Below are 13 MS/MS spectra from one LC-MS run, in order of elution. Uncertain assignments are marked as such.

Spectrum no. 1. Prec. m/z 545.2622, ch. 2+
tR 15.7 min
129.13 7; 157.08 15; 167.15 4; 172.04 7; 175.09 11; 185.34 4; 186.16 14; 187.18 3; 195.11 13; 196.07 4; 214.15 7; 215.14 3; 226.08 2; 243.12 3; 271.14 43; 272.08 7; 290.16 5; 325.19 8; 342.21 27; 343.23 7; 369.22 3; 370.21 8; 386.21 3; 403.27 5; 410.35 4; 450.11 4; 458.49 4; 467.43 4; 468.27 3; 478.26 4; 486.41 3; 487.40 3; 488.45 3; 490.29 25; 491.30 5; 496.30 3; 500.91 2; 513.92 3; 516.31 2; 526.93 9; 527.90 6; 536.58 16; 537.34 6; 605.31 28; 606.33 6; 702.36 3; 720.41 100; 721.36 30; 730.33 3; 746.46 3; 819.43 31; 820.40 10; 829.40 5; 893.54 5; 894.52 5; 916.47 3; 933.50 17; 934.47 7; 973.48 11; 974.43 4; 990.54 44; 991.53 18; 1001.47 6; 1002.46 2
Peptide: VGNVN[Deamidated]DSLDR [0.99]
Calculated monoisotopic mass: 1088.5098 Da
Precursor error: +0.0 ppm
Bond coverage: 9 of 9
Taxon: Ruminiclostridium cellulolyticum
Residues the ladder does not order: none
Marked peaks: 129.13 [a(2)] | 157.08 [b(2)] | 175.09 [y(1)] | 243.12 [a(3)] | 271.14 [b(3)] | 290.16 [y(2)] | 342.21 [a(4)] | 370.21 [b(4)] | 386.21 [y(3)-NH3] | 403.27 [y(3)] | 410.35 [y(7) 2+] | 490.29 [y(4)] | 491.30 [y(4) 13C] | 536.58 [precursor-H2O 2+] | 605.31 [y(5)] | 606.33 [y(5) 13C] | 702.36 [y(6)-H2O] | 720.41 [y(6)] | 721.36 [y(6) 13C] | 819.43 [y(7)] | 820.40 [y(7) 13C] | 916.47 [y(8)-NH3] | 933.50 [y(8)] | 934.47 [y(8) 13C] | 973.48 [y(9)-NH3] | 974.43 [y(9)-NH3 13C] | 990.54 [y(9)] | 991.53 [y(9) 13C]

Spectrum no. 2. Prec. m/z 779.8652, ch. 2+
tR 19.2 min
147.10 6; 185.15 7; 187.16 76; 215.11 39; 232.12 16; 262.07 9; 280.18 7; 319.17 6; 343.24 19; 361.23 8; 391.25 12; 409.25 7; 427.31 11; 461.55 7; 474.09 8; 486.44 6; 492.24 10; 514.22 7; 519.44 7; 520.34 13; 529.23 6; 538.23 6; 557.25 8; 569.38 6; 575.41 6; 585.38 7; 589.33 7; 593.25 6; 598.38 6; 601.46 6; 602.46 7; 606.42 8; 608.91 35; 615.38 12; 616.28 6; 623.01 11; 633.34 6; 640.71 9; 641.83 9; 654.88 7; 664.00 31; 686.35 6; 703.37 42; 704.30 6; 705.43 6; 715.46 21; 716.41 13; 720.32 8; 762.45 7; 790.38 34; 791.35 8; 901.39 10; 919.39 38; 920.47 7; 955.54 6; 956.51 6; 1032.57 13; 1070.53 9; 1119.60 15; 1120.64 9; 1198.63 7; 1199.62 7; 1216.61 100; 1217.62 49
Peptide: DVQPSIESPNTEN[Deamidated]K [0.99]
Calculated monoisotopic mass: 1557.7158 Da
Precursor error: +0.0 ppm
Bond coverage: 12 of 13
Taxon: Ruminiclostridium cellulolyticum
Residues the ladder does not order: D1-V2
Marked peaks: 147.10 [y(1)] | 187.16 [a(2)] | 215.11 [b(2)] | 262.07 [y(2)] | 343.24 [b(3)] | 391.25 [y(3)] | 492.24 [y(4)] | 589.33 [y(5)-NH3] | 606.42 [y(5)] | 608.91 [y(11) 2+] | 664.00 [y(12)-H2O 2+] | 686.35 [y(6)-NH3] | 703.37 [y(6)] | 704.30 [y(6) 13C] | 790.38 [y(7)] | 791.35 [y(7) 13C] | 901.39 [y(8)-H2O] | 919.39 [y(8)] | 920.47 [y(8) 13C] | 1032.57 [y(9)] | 1119.60 [y(10)] | 1120.64 [y(10) 13C] | 1198.63 [y(11)-H2O] | 1216.61 [y(11)] | 1217.62 [y(11) 13C]

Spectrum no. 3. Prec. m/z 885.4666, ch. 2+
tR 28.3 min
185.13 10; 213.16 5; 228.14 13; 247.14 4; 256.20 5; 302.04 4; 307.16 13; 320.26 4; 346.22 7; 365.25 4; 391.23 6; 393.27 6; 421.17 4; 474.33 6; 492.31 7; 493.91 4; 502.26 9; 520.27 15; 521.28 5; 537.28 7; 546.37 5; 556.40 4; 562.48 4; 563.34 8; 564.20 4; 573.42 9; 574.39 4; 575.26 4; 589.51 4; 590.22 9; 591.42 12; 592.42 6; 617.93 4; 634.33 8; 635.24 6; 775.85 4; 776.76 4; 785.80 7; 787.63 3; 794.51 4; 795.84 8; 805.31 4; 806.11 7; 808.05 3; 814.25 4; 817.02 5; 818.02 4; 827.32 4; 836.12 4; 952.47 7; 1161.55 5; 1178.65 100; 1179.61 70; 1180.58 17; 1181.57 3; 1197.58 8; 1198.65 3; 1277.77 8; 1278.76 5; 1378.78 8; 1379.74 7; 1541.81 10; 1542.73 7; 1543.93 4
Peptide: VKYTVPEGTQTGSVFR with an M+1 precursor [0.90]
Calculated monoisotopic mass: 1767.9155 Da
Bond coverage: 7 of 15
Taxon: Ruminiclostridium cellulolyticum
Residues the ladder does not order: V1-K2, P6-E7, G8-T9, Q10-S13, V14-R16
Marked peaks: 228.14 [b(2)] | 391.23 [b(3)] | 421.17 [y(3)] | 474.33 [b(4)-H2O] | 492.31 [b(4)] | 563.34 [a(5)] | 573.42 [b(5)-H2O] | 590.22 [y(11) 2+] | 591.42 [b(5)] | 592.42 [b(5) 13C] | 794.51 [y(7)] | 952.47 [y(9)] | 1161.55 [y(11)-NH3] | 1178.65 [y(11)] | 1179.61 [y(11) 13C] | 1277.77 [y(12)] | 1278.76 [y(12) 13C] | 1378.78 [y(13)] | 1379.74 [y(13) 13C] | 1541.81 [y(14)] | 1542.73 [y(14) 13C]

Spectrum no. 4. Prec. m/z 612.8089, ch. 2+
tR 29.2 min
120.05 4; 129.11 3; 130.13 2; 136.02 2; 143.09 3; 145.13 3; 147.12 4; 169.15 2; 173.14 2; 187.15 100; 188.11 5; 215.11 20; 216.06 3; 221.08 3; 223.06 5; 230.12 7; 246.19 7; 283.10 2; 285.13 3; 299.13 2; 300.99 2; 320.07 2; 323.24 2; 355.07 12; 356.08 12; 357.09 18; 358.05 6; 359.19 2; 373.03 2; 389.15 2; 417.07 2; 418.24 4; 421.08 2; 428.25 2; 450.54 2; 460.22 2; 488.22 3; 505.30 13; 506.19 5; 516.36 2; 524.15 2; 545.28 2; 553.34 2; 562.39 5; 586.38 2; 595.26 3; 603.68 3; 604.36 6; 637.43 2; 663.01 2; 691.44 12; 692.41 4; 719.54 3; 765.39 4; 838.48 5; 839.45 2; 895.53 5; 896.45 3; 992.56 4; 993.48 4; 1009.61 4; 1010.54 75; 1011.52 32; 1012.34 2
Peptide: TLN[Deamidated]GFSVSGDVK [0.98]
Calculated monoisotopic mass: 1223.6034 Da
Precursor error: -0.1 ppm
Bond coverage: 9 of 11
Taxon: Ruminiclostridium cellulolyticum
Residues the ladder does not order: S6-V7, G9-D10
Marked peaks: 120.05 [imm(F)] | 129.11 [y(1)-H2O] | 147.12 [y(1)] | 187.15 [a(2)] | 215.11 [b(2)] | 246.19 [y(2)] | 418.24 [y(4)] | 488.22 [y(5)-NH3] | 505.30 [y(5)] | 506.19 [y(5) 13C] | 562.39 [y(11) 2+] | 691.44 [y(7)] | 838.48 [y(8)] | 839.45 [y(8) 13C] | 895.53 [y(9)] | 896.45 [y(9) 13C] | 992.56 [y(10)-H2O] | 1010.54 [y(10)] | 1011.52 [y(10) 13C]

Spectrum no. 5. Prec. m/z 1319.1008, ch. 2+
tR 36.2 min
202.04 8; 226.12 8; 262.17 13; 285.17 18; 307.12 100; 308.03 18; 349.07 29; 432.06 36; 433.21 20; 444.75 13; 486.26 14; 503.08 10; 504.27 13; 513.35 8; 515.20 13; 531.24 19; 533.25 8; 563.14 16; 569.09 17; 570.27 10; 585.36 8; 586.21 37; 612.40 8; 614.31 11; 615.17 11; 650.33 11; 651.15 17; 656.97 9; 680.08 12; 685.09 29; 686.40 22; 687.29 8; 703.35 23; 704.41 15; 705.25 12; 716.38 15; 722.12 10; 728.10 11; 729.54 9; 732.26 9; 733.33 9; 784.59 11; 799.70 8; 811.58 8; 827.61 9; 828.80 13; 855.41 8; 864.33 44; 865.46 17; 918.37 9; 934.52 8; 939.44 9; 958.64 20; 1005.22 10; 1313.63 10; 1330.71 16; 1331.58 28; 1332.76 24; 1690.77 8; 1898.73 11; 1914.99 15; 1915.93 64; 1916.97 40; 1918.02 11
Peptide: SNFTVTAPQTEEPEENEEVELDK with an M+2 precursor [0.70] or SNFTVTAPQTEEPEEN[Deamidated]EEVELDK with an M+1 precursor [0.20]
Taxon: Ruminiclostridium cellulolyticum
Marked peaks (first sequence): 202.04 [b(2)] | 262.17 [y(2)] | 349.07 [b(3)] | 432.06 [b(4)-H2O] | 486.26 [y(4)-H2O] | 504.27 [y(4)] | 531.24 [b(5)-H2O] | 585.36 [y(5)-H2O] | 650.33 [b(6)] | 703.35 [b(7)-H2O] | 732.26 [y(6)] | 1313.63 [y(11)-NH3] | 1330.71 [y(11)] | 1914.99 [y(16)]

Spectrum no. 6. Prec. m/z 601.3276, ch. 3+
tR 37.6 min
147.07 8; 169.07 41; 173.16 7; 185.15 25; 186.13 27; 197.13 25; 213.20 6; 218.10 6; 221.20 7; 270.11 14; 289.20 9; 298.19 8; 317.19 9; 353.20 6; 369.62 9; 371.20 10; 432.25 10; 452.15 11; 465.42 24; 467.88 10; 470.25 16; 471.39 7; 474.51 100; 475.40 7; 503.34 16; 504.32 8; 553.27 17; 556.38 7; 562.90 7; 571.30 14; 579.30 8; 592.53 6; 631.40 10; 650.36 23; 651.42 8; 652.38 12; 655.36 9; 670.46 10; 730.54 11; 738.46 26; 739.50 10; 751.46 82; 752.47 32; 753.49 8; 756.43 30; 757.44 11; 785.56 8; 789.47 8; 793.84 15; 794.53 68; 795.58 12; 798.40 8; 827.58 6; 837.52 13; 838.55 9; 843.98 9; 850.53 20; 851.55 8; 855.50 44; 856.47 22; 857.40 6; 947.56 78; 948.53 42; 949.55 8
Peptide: GKPGDTVTVPVTFADVAK [0.99]
Calculated monoisotopic mass: 1800.9622 Da
Precursor error: -0.7 ppm
Bond coverage: 13 of 17
Taxon: Ruminiclostridium cellulolyticum
Residues the ladder does not order: G1-K2, P3-T6
Marked peaks: 147.07 [y(1)] | 186.13 [b(2)] | 218.10 [y(2)] | 317.19 [y(3)] | 432.25 [y(4)] | 465.42 [y(9)-H2O 2+] | 467.88 [b(10)-H2O 2+] | 474.51 [y(9) 2+] | 503.34 [y(5)] | 556.38 [b(6)] | 650.36 [y(6)] | 651.42 [y(6) 13C] | 655.36 [b(7)] | 738.46 [b(8)-H2O] | 739.50 [b(8)-H2O 13C] | 751.46 [y(7)] | 752.47 [y(7) 13C] | 756.43 [b(8)] | 757.44 [b(8) 13C] | 837.52 [b(9)-H2O] | 850.53 [y(8)] | 851.55 [y(8) 13C] | 855.50 [b(9)] | 856.47 [b(9) 13C] | 947.56 [y(9)] | 948.53 [y(9) 13C]

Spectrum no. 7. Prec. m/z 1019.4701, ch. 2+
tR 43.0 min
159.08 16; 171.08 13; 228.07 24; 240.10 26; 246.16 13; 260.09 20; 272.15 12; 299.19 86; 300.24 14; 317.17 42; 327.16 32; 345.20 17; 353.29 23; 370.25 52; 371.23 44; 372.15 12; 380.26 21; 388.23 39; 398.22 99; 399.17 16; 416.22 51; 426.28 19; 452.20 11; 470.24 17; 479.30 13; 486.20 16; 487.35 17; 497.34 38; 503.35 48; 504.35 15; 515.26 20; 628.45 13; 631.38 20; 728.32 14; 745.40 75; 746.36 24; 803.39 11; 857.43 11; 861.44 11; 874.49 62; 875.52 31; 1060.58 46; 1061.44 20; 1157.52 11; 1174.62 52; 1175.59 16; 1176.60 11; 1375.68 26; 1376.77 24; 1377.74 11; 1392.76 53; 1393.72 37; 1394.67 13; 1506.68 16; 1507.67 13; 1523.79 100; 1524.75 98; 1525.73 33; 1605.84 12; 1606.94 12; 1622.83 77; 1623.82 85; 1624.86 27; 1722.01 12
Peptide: ASGTVVMW[Dioxidation]NWENQDQLK [0.90]
Calculated monoisotopic mass: 2036.9262 Da
Precursor error: -0.3 ppm
Bond coverage: 11 of 16
Taxon: Ruminiclostridium cellulolyticum
Residues the ladder does not order: A1-T4, Q15-K17
Marked peaks: 299.19 [b(4)-H2O] | 317.17 [b(4)] | 370.25 [y(3)-H2O] | 388.23 [y(3)] | 398.22 [b(5)-H2O] | 399.17 [b(5)-H2O 13C] | 416.22 [b(5)] | 487.35 [a(6)] | 497.34 [b(6)-H2O] | 503.35 [y(4)] | 504.35 [y(4) 13C] | 515.26 [b(6)] | 628.45 [b(7)-H2O] | 631.38 [y(5)] | 745.40 [y(6)] | 746.36 [y(6) 13C] | 857.43 [y(7)-NH3] | 861.44 [y(13) 2+] | 874.49 [y(7)] | 875.52 [y(7) 13C] | 1060.58 [y(8)] | 1061.44 [y(8) 13C] | 1157.52 [y(9)-NH3] | 1174.62 [y(9)] | 1175.59 [y(9) 13C] | 1375.68 [y(10)-NH3] | 1376.77 [y(10)-NH3 13C] | 1392.76 [y(10)] | 1393.72 [y(10) 13C] | 1506.68 [y(11)-NH3] | 1507.67 [y(11)-NH3 13C] | 1523.79 [y(11)] | 1524.75 [y(11) 13C] | 1605.84 [y(12)-NH3] | 1606.94 [y(12)-NH3 13C] | 1622.83 [y(12)] | 1623.82 [y(12) 13C] | 1722.01 [y(13)]

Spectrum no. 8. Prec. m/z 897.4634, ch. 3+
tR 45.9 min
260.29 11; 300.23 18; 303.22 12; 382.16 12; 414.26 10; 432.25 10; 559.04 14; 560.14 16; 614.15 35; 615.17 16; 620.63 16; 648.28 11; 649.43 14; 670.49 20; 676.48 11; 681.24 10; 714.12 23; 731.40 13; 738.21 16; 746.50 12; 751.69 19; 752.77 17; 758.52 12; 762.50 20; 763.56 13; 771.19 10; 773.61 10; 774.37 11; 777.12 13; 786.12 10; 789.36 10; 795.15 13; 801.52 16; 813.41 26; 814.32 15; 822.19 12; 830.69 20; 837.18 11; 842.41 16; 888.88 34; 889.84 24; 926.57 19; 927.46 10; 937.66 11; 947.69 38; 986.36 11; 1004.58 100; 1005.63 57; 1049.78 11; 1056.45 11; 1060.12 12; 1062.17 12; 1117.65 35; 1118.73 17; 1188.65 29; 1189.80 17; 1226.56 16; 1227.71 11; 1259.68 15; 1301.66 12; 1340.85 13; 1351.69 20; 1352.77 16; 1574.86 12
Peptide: YNHEAVVLN[Deamidated]GQIYAIGGQTTGAATLK [0.75] or YNHEAVVLNGQ[Deamidated]IYAIGGQTTGAATLK [0.10]
Taxon: Ruminiclostridium cellulolyticum
Marked peaks (first sequence): 260.29 [y(2)] | 414.26 [y(4)-H2O] | 432.25 [y(4)] | 560.14 [y(6)] | 614.15 [b(11) 2+] | 670.49 [b(12) 2+] | 676.48 [y(14) 2+] | 762.50 [y(8)] | 763.56 [y(8) 13C] | 813.41 [b(7)] | 814.32 [b(7) 13C] | 926.57 [b(8)] | 927.46 [b(8) 13C] | 947.69 [y(10)] | 1004.58 [y(11)] | 1005.63 [y(11) 13C] | 1117.65 [y(12)] | 1118.73 [y(12) 13C] | 1188.65 [y(13)] | 1189.80 [y(13) 13C] | 1226.56 [b(11)] | 1227.71 [b(11) 13C] | 1351.69 [y(14)] | 1352.77 [y(14) 13C]

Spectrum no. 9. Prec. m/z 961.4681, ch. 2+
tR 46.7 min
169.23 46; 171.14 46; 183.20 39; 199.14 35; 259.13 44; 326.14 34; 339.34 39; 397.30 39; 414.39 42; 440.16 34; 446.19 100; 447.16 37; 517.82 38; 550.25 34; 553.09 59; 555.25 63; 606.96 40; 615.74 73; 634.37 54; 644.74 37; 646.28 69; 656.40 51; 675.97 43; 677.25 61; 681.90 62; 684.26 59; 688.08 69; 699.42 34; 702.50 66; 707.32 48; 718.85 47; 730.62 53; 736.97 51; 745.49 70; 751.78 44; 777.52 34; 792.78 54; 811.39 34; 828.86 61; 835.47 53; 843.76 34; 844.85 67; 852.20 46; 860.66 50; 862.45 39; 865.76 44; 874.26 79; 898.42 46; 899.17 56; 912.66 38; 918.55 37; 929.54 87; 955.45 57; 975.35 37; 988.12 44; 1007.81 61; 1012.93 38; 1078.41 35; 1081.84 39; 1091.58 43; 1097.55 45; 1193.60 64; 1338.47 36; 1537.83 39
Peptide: SSPIDNDWYVVTVPSSR [0.99]
Calculated monoisotopic mass: 1920.9218 Da
Precursor error: -0.1 ppm
Bond coverage: 7 of 16
Taxon: Ruminiclostridium cellulolyticum
Residues the ladder does not order: S1-I4, D5-D7, T12-V13, P14-R17
Marked peaks: 446.19 [y(4)] | 447.16 [y(4) 13C] | 646.28 [y(6)] | 745.49 [y(7)] | 1007.81 [y(9)] | 1078.41 [b(9)] | 1193.60 [y(10)] | 1537.83 [y(13)]

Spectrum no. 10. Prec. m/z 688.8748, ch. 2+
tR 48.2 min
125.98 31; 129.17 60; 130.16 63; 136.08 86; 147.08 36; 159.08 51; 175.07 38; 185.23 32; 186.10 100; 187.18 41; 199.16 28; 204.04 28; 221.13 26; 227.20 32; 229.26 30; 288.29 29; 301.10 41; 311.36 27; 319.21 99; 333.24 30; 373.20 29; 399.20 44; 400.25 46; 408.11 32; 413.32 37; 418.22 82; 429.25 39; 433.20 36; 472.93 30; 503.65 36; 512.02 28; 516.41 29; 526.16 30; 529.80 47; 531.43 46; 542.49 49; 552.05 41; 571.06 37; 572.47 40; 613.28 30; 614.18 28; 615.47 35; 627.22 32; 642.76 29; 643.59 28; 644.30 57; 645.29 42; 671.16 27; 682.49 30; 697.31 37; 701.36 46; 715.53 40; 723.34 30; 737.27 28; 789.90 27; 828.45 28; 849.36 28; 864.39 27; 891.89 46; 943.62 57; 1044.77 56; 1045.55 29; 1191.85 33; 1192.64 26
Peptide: ANFTDLALIVN[Deamidated]GK [0.99]
Calculated monoisotopic mass: 1375.7347 Da
Precursor error: +0.2 ppm
Bond coverage: 9 of 12
Taxon: Ruminiclostridium cellulolyticum
Residues the ladder does not order: A1-N2, D5-L6, A7-L8
Marked peaks: 129.17 [y(1)-H2O] | 147.08 [y(1)] | 186.10 [b(2)] | 204.04 [y(2)] | 319.21 [y(3)] | 333.24 [b(3)] | 400.25 [y(4)-H2O] | 418.22 [y(4)] | 531.43 [y(5)] | 715.53 [y(7)] | 828.45 [b(8)-H2O or y(8)] | 943.62 [y(9)] | 1044.77 [y(10)] | 1191.85 [y(11)]

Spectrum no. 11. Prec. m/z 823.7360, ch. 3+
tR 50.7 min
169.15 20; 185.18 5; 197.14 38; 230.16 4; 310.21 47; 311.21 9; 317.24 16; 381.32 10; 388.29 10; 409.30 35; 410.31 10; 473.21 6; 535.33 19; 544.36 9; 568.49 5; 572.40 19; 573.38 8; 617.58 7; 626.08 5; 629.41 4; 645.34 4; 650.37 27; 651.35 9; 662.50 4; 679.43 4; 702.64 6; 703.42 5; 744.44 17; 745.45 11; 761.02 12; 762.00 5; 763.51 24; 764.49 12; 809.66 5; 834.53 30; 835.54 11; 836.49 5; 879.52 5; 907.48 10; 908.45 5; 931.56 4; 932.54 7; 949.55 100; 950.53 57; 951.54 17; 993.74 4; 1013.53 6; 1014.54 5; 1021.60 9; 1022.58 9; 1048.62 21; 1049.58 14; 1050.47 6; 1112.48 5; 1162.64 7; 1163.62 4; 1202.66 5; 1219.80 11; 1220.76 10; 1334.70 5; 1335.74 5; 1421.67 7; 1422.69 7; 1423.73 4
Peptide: PVIVYGDYNNDGNVDALDFAGLK [0.99]
Calculated monoisotopic mass: 2468.1860 Da
Precursor error: +0.1 ppm
Bond coverage: 19 of 22
Taxon: Ruminiclostridium cellulolyticum
Residues the ladder does not order: P1-V2, G21-K23
Marked peaks: 169.15 [a(2)] | 197.14 [b(2)] | 310.21 [b(3)] | 317.24 [y(3)] | 381.32 [a(4)] | 388.29 [y(4)] | 409.30 [b(4)] | 410.31 [b(4) 13C] | 535.33 [y(5)] | 544.36 [a(5)] | 572.40 [b(5)] | 573.38 [b(5) 13C] | 626.08 [b(11) 2+] | 629.41 [b(6)] | 645.34 [b(12)-H2O 2+] | 650.37 [y(6)] | 651.35 [y(6) 13C] | 744.44 [b(7)] | 761.02 [b(14) 2+] | 763.51 [y(7)] | 764.49 [y(7) 13C] | 834.53 [y(8)] | 835.54 [y(8) 13C] | 879.52 [a(8)] | 907.48 [b(8)] | 908.45 [b(8) 13C] | 931.56 [y(9)-H2O] | 932.54 [y(9)-NH3] | 949.55 [y(9)] | 950.53 [y(9) 13C] | 1021.60 [b(9)] | 1048.62 [y(10)] | 1049.58 [y(10) 13C] | 1162.64 [y(11)] | 1163.62 [y(11) 13C] | 1202.66 [y(12)-NH3] | 1219.80 [y(12)] | 1220.76 [y(12) 13C] | 1334.70 [y(13)] | 1335.74 [y(13) 13C] | 1421.67 [b(13)] | 1422.69 [b(13) 13C]

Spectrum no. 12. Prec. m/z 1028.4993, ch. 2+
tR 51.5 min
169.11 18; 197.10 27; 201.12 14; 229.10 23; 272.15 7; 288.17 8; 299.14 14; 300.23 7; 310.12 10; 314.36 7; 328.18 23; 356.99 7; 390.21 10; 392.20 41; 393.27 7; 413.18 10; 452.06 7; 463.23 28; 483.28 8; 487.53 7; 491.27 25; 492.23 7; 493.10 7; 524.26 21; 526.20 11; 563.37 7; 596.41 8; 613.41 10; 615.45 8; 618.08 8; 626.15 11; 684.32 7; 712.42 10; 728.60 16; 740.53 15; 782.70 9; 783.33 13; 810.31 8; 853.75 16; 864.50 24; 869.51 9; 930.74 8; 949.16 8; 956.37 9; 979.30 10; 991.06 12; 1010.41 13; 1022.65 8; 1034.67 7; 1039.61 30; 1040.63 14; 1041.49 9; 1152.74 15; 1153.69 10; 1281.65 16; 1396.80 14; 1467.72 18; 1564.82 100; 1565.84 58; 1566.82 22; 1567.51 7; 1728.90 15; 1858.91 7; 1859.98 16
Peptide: VPMYPADEIWITDTTFR with an M+1 precursor [0.99]
Calculated monoisotopic mass: 2053.9819 Da
Bond coverage: 10 of 16
Taxon: Ruminiclostridium cellulolyticum
Residues the ladder does not order: V1-P2, W10-I11, T12-D13, T14-R17
Marked peaks: 169.11 [a(2)] | 197.10 [b(2)] | 310.12 [b(3)-H2O] | 328.18 [b(3)] | 463.23 [a(4)] | 491.27 [b(4)] | 492.23 [b(4) 13C] | 524.26 [y(4)] | 740.53 [y(6)] | 783.33 [y(13) 2+] | 864.50 [y(14) 2+] | 1022.65 [y(8)-NH3] | 1039.61 [y(8)] | 1040.63 [y(8) 13C] | 1152.74 [y(9)] | 1153.69 [y(9) 13C] | 1281.65 [y(10)] | 1396.80 [y(11)] | 1467.72 [y(12)] | 1564.82 [y(13)] | 1565.84 [y(13) 13C] | 1858.91 [y(15)]

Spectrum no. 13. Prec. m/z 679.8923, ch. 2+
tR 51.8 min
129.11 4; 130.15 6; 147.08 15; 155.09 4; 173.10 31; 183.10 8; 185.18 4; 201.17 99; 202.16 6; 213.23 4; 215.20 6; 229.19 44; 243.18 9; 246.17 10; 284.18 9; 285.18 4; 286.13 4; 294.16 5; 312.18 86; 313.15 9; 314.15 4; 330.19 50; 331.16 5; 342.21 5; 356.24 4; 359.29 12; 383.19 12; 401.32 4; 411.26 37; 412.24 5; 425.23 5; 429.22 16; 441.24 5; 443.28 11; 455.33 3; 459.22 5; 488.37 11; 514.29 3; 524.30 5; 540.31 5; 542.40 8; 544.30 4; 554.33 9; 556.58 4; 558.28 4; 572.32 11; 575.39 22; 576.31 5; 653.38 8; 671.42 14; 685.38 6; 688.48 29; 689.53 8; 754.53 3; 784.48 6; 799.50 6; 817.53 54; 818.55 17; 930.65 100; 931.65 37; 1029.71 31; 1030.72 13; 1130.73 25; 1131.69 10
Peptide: N[Deamidated]LTVLELSELVK [0.98]
Calculated monoisotopic mass: 1357.7704 Da
Precursor error: -0.3 ppm
Bond coverage: 10 of 11
Taxon: Ruminiclostridium cellulolyticum
Residues the ladder does not order: N1-L2
Marked peaks: 129.11 [y(1)-H2O] | 130.15 [y(1)-NH3] | 147.08 [y(1)] | 201.17 [a(2)] | 229.19 [b(2)] | 246.17 [y(2)] | 312.18 [b(3)-H2O] | 330.19 [b(3)] | 342.21 [y(3)-NH3] | 359.29 [y(3)] | 401.32 [a(4)] | 411.26 [b(4)-H2O] | 429.22 [b(4)] | 488.37 [y(4)] | 514.29 [a(5)] | 524.30 [b(5)-H2O] | 542.40 [b(5)] | 558.28 [y(5)-NH3] | 575.39 [y(5)] | 576.31 [y(5) 13C] | 653.38 [b(6)-H2O] | 688.48 [y(6)] | 689.53 [y(6) 13C] | 784.48 [b(7)] | 799.50 [y(7)-H2O] | 817.53 [y(7)] | 818.55 [y(7) 13C] | 930.65 [y(8)] | 931.65 [y(8) 13C] | 1029.71 [y(9)] | 1030.72 [y(9) 13C] | 1130.73 [y(10)] | 1131.69 [y(10) 13C]

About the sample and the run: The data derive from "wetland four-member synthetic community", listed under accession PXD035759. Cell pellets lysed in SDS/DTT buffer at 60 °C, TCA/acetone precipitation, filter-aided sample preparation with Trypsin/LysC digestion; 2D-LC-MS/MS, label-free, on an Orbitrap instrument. Digestion: trypsin. Precursors were fragmented using HCD; instrument: LTQ Orbitrap Elite. Fragment m/z values are accurate only to about 0.5.